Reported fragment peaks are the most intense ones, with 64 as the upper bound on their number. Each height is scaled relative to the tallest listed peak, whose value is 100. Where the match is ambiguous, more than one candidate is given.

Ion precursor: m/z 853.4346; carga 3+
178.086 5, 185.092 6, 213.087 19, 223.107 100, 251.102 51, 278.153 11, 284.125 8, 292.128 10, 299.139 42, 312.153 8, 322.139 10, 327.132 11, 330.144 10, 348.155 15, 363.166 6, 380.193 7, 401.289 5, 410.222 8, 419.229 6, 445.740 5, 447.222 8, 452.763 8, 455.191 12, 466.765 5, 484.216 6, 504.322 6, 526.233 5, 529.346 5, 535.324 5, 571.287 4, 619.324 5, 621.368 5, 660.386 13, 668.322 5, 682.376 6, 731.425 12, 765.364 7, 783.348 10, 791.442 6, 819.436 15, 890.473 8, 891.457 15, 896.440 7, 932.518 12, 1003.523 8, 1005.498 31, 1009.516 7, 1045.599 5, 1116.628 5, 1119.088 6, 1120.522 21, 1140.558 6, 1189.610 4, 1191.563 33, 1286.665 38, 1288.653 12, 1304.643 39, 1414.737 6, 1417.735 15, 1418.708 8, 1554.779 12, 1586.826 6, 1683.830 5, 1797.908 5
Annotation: y2 (278.153), y4 (504.322), y8 (932.518), y8++ (466.765), y11 (1189.610), y12 (1286.665), y13 (1414.737), y15 (1586.826), b2 (327.132), b3 (455.191), b4 (526.233), a2 (299.139)
Leading candidate: YYQAPSYVTAKPGEAEALDILMK - 0.90
Molecular formula: C117H180N26O36S; Precursor mass error: +1.8 ppm; Backbone bonds with an ion: 10 of 22; Protein match: Zinc protease (SAMN04488557_2613, A0A1I7NLN6); Precursor neutral mass: 2557.282 Da
Another precursor seems to contribute: SYAPDVKLEHILADNC(cam)AMQLIR, 3+, precursor 853.10. Ions: b2 (251.102), b3 (322.139), y3 (401.289), y4 (529.346), y5 (660.386), y6 (731.425), y7 (891.457), y8 (1005.498), y9 (1120.522), y10 (1191.563), y11 (1304.643), y12 (1417.735), y13 (1554.779), y14 (1683.830)

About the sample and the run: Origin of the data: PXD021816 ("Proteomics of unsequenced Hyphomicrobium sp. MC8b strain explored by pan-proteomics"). Organism of origin: Hyphomicrobium sp. MC8b. Sample conditions: strain: MC8b; material: cells; medium: mineral minimal medium; time: exponential phase; genome: PRJEB40967. The sample was digested using trypsin. The instrument in this experiment was Q Exactive HF.